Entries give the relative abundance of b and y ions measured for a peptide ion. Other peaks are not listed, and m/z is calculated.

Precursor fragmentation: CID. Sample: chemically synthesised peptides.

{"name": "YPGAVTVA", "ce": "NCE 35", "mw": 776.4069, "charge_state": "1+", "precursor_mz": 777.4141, "peaks": [[261.12, 1, "b2"], [318.14, 1, "b3"], [389.18, 11, "b4"], [460.28, 26, "y5"], [488.25, 50, "b5"], [517.30, 1, "y6"], [589.30, 33, "b6"], [614.35, 5, "y7"], [688.37, 100, "b7"]]}

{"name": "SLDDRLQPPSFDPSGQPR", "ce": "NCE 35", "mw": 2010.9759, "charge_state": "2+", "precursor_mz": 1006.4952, "peaks": [[592.79, 2, "y11^2"], [641.34, 100, "y6"], [791.41, 9, "y14^2"], [828.42, 6, "b7"], [848.92, 33, "y15^2"], [906.44, 1, "y16^2"], [962.98, 2, "y17^2"], [1184.57, 8, "y11"], [1371.65, 89, "b12"], [1425.71, 2, "y13"], [1740.82, 1, "b16"]]}

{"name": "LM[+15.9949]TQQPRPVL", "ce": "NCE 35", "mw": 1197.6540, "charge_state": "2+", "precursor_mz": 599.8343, "peaks": [[261.13, 11, "b2"], [328.22, 8, "y3"], [355.22, 2, "y6^2"], [362.17, 5, "b3"], [469.77, 12, "y8^2"], [484.32, 7, "y4"], [490.23, 12, "b4"], [534.29, 61, "b9^2"], [543.29, 13, "y9^2"], [581.38, 100, "y5"], [618.29, 22, "b5"], [709.44, 18, "y6"], [715.34, 2, "b6"], [837.49, 6, "y7"], [871.45, 15, "b7"], [938.54, 35, "y8"]]}

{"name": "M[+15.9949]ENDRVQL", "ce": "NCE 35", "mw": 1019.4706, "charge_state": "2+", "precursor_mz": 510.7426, "peaks": [[260.16, 8, "y2"], [277.09, 6, "b2"], [331.63, 1, "b5^2"], [359.23, 3, "y3"], [372.70, 1, "y6^2"], [381.17, 6, "b6^2"], [391.13, 5, "b3"], [437.22, 19, "y7^2"], [445.20, 100, "b7^2"], [515.33, 2, "y4"], [630.36, 5, "y5"], [662.26, 6, "b5"], [744.40, 14, "y6"], [761.32, 29, "b6"], [873.44, 1, "y7"], [889.38, 5, "b7"]]}

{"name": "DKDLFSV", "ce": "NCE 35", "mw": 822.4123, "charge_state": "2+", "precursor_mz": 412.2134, "peaks": [[118.09, 5, "y1"], [205.12, 62, "y2"], [236.62, 2, "b4^2"], [244.13, 18, "b2"], [310.16, 1, "b5^2"], [352.19, 45, "y3"], [353.67, 30, "b6^2"], [354.70, 14, "y6^2"], [359.16, 5, "b3"], [465.27, 2, "y4"], [472.24, 49, "b4"], [580.30, 40, "y5"], [619.31, 100, "b5"], [706.34, 94, "b6"], [708.39, 3, "y6"]]}

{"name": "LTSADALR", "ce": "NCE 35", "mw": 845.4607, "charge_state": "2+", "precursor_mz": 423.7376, "peaks": [[175.12, 3, "y1"], [215.14, 36, "b2"], [288.20, 2, "y2"], [316.67, 3, "y6^2"], [359.24, 5, "y3"], [367.20, 2, "y7^2"], [373.21, 3, "b4"], [474.27, 11, "y4"], [488.24, 2, "b5"], [545.30, 8, "y5"], [632.34, 100, "y6"], [672.36, 1, "b7"], [733.38, 7, "y7"]]}

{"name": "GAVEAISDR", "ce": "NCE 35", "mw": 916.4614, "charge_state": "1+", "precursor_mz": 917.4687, "peaks": [[290.15, 2, "y2"], [357.18, 2, "b4"], [377.18, 4, "y3"], [428.21, 18, "b5"], [490.26, 4, "y4"], [541.30, 10, "b6"], [561.30, 100, "y5"], [628.33, 3, "b7"], [690.34, 4, "y6"], [743.36, 2, "b8"], [789.41, 3, "y7"], [860.45, 2, "y8"]]}

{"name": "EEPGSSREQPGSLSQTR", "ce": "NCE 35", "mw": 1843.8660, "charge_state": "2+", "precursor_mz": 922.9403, "peaks": [[491.26, 1, "y4"], [673.34, 2, "y12^2"], [743.33, 2, "b7"], [745.37, 1, "y14^2"], [748.39, 1, "y7"], [785.36, 14, "b15^2"], [793.90, 100, "y15^2"], [845.45, 12, "y8"], [858.42, 17, "y16^2"], [872.37, 4, "b8"], [973.51, 6, "y9"], [1000.43, 3, "b9"], [1102.55, 4, "y10"], [1354.62, 1, "b13"], [1670.76, 1, "b16"]]}

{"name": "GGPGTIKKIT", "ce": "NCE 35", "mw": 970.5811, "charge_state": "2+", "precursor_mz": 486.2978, "peaks": [[233.15, 4, "y2"], [269.12, 2, "b4"], [352.24, 5, "y6^2"], [361.24, 13, "y3"], [370.17, 25, "b5"], [426.77, 100, "b9^2"], [429.28, 31, "y8^2"], [457.79, 5, "y9^2"], [602.42, 5, "y5"], [611.35, 3, "b7"], [703.47, 2, "y6"], [739.45, 16, "b8"], [760.49, 2, "y7"], [852.53, 5, "b9"]]}

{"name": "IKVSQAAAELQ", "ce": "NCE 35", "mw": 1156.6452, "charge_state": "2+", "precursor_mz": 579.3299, "peaks": [[242.19, 9, "b2"], [260.16, 25, "y2"], [314.19, 3, "b6^2"], [341.25, 20, "b3"], [385.23, 5, "b8^2"], [389.20, 8, "y3"], [428.29, 5, "b4"], [449.75, 5, "b9^2"], [460.24, 22, "y4"], [506.30, 23, "b10^2"], [522.79, 12, "y10^2"], [531.28, 12, "y5"], [556.35, 30, "b5"], [602.31, 13, "y6"], [627.38, 18, "b6"], [698.42, 41, "b7"], [730.37, 8, "y7"], [769.46, 33, "b8"], [817.41, 40, "y8"], [898.50, 44, "b9"], [916.47, 15, "y9"], [1011.58, 100, "b10"], [1044.57, 3, "y10"]]}

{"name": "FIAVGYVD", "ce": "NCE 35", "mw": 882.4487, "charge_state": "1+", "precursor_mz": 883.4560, "peaks": [[332.20, 3, "b3"], [431.27, 7, "b4"], [453.20, 3, "y4"], [488.29, 5, "b5"], [552.27, 35, "y5"], [623.30, 37, "y6"], [651.35, 67, "b6"], [736.39, 2, "y7"], [750.42, 100, "b7"]]}